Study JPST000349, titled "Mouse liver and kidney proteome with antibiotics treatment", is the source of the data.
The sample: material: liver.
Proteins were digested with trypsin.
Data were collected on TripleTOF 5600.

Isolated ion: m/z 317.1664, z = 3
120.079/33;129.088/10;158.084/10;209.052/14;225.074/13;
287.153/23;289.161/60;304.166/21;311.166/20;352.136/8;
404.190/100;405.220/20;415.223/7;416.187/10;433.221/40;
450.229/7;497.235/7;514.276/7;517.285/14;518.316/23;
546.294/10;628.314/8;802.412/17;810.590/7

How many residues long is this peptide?
A total of 7 residues.

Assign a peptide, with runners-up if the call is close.
FRELDNR
Estimated confidence: 95%
Next best: none

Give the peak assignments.
y2 = 289.161, y3 = 404.190, y6 = 802.412, b3 = 433.221, b4 = 546.294, y5-H2O = 628.314, b2-NH3 = 287.153, b3-NH3 = 416.187, a3 = 405.220, precursor-H2O+++ = 311.166, immonium F = 120.079